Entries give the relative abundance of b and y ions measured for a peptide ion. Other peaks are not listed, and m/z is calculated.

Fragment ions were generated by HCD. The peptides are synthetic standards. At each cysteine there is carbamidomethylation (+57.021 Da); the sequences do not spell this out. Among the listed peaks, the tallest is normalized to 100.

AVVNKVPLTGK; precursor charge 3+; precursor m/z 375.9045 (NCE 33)
147.113 15 y1
171.113 23 b2
204.134 23 y2
258.163 7 y5(2+)
270.181 4 b3
305.182 57 y3
371.745 2 y7(2+)
384.224 3 b4
418.266 16 y4
428.766 6 y8(2+)
478.300 3 y9(2+)
512.319 2 b5
515.319 100 y5
611.388 5 b6
614.387 24 y6
742.482 10 y7
856.525 5 y8

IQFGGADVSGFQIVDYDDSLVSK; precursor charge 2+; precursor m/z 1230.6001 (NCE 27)
234.145 44 y2
242.150 67 b2
333.213 26 y3
389.218 20 b3
446.240 14 b4
446.297 11 y4
533.329 17 y5
574.298 14 b6
648.356 20 y6
689.325 27 b7
763.383 26 y7
788.394 42 b8
926.447 42 y8
932.447 17 b10
1036.495 16 y20(2+)
1041.474 92 y9
1079.516 19 b11
1110.029 80 y21(2+)
1140.542 88 y10
1174.058 11 y22(2+)
1207.574 20 b12
1253.626 41 y11
1320.658 14 b13
1381.685 38 y12
1419.727 14 b14
1528.753 23 y13
1585.774 62 y14
1672.807 100 y15
1771.875 15 y16
1886.902 19 y17

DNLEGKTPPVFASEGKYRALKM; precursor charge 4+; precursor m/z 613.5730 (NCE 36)
150.058 14 y1
230.077 100 b2
278.153 22 y2
343.161 18 b3
391.237 2 y3
394.882 2 y10(3+)
418.561 1 y11(3+)
428.214 8 b8(2+)
455.271 1 y7(2+)
462.274 2 y4
467.583 7 y12(3+)
472.204 7 b4
476.740 5 b9(2+)
483.781 14 y8(2+)
529.225 2 b5
532.957 7 y14(3+)
548.303 8 y9(2+)
565.308 28 y15(3+)
591.819 38 y10(2+)
599.809 2 b11(2+)
618.376 6 y5
627.337 45 y11(2+)
657.320 4 b6
660.696 2 y18(3+)
700.871 72 y12(2+)
703.710 5 y19(3+)
750.406 15 y13(2+)
758.368 25 b7
781.439 11 y6
798.932 33 y14(2+)
847.458 52 y15(2+)
855.421 3 b8
897.982 12 y16(2+)
909.534 4 y7
966.555 14 y8
990.540 2 y18(2+)
1051.542 4 b10
1095.598 6 y9
1182.630 7 y10
1253.667 4 y11
1400.735 2 y12

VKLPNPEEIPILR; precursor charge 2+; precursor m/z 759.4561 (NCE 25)
175.119 4 y1
228.171 34 b2
288.203 1 y2
341.255 38 b3
438.307 1 b4
483.785 8 y8(2+)
498.340 10 y4
540.806 4 y9(2+)
552.350 6 b5
589.332 51 y10(2+)
611.424 5 y5
645.874 53 y11(2+)
649.403 1 b6
709.922 7 y12(2+)
740.466 4 y6
778.446 1 b7
869.509 1 y7
907.488 2 b8
966.562 38 y8
1020.572 4 b9
1080.605 5 y9
1177.658 100 y10
1230.709 1 b11
1290.742 14 y11
1343.793 1 b12

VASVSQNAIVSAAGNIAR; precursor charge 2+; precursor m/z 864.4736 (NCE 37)
171.113 27 b2
175.119 22 y1
246.156 9 y2
258.145 30 b3
357.213 2 b4
359.240 4 y3
444.245 2 b5
473.283 2 y4
530.305 19 y5
572.304 2 b6
601.342 23 y6
672.379 22 y7
686.347 2 b7
757.384 6 b8
759.411 83 y8
858.479 100 y9
870.468 1 b9
971.563 65 y10
1042.600 41 y11
1156.643 50 y12
1284.702 19 y13
1371.734 51 y14
1470.802 3 y15
1557.834 3 y16

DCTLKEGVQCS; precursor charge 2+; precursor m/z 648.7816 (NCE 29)
106.050 5 y1
266.081 100 y2
276.065 37 b2
377.113 32 b3
394.139 16 y3
402.681 1 b7(2+)
452.216 3 b8(2+)
460.729 5 y8(2+)
490.197 9 b4
516.245 7 b9(2+)
550.229 2 y5
596.260 11 b10(2+)
618.292 3 b5
679.272 5 y6
747.334 9 b6
804.356 10 b7
807.367 28 y7
903.424 28 b8
920.451 19 y8
1021.498 28 y9
1031.483 25 b9

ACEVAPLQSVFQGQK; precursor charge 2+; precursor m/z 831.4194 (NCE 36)
147.113 5 y1
232.075 92 b2
275.171 6 y2
332.193 25 y3
361.118 100 b3
460.186 25 b4
460.251 22 y4
531.223 4 b5
566.311 5 y10(2+)
607.320 64 y5
706.388 16 y6
793.420 37 y7
921.479 18 y8
1034.563 11 y9
1131.616 76 y10
1202.653 27 y11
1301.721 5 y12

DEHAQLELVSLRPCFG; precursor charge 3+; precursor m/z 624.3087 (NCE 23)
223.108 18 y2
412.183 17 b7(2+)
418.708 8 y7(2+)
468.242 13 y8(2+)
468.725 48 b8(2+)
480.191 29 y4
518.259 17 b9(2+)
524.784 6 y9(2+)
561.775 16 b10(2+)
581.231 7 b5
618.317 14 b11(2+)
636.292 23 y5
694.315 9 b6
696.367 76 b12(2+)
749.376 26 y6
823.358 48 b7
824.909 34 b14(2+)
836.408 100 y7
935.477 25 y8
936.442 62 b8
1035.510 5 b9
1048.561 6 y9

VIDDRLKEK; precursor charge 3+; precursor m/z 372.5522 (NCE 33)
147.113 100 y1
213.160 8 b2
276.155 18 y2
337.221 12 y5(2+)
394.735 68 y6(2+)
404.250 5 y3
452.248 95 y7(2+)
508.790 32 y8(2+)
673.436 8 y5
788.462 17 y6
903.489 46 y7

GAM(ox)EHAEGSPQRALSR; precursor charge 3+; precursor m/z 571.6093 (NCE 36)
129.066 5 b2
175.119 9 y1
262.151 2 y2
276.101 6 b3
375.235 3 y3
414.246 6 y7(2+)
446.272 7 y4
457.762 1 y8(2+)
486.273 32 y9(2+)
542.203 4 b5
550.794 36 y10(2+)
586.313 100 y11(2+)
613.240 1 b6
654.842 66 y12(2+)
719.363 35 y13(2+)
726.338 1 b14(2+)
792.881 3 y14(2+)
886.336 2 b9
971.538 1 y9